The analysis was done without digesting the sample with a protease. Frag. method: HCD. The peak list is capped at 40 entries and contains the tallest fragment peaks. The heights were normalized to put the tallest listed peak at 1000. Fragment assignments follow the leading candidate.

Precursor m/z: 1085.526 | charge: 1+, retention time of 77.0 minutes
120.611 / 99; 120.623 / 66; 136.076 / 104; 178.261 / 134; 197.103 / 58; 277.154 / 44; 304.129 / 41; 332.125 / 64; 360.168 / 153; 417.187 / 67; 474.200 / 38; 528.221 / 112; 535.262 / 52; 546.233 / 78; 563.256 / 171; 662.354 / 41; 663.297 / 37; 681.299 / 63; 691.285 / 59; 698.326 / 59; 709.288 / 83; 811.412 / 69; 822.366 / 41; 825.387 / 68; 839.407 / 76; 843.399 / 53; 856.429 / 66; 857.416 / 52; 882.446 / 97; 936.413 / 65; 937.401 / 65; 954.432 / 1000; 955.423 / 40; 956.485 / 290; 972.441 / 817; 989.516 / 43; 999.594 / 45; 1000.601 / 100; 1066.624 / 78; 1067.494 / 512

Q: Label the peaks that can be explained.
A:
mz,ion
956.485,y8
563.256,b5
839.407,b7
954.432,b8
662.354,y5-17
882.446,y7-17
546.233,b5-17
709.288,b6-17
822.366,b7-17
936.413,b8-18
937.401,b8-17
535.262,a5
811.412,a7
277.154,internal-YL
136.076,imm Y

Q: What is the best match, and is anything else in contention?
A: EGYGRYLDL
Certainty: near certain, 99%

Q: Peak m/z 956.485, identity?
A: m/z 956.485: y8, the last 8 residues (GYGRYLDL), charge 1+.

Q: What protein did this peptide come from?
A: Splicing factor 3A subunit 3 (SF3A3, Q12874), residues 134 to 142.

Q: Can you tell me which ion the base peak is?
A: m/z 954.432 is assigned as b8, that is, the first 8 residues (EGYGRYLD), charge 1+.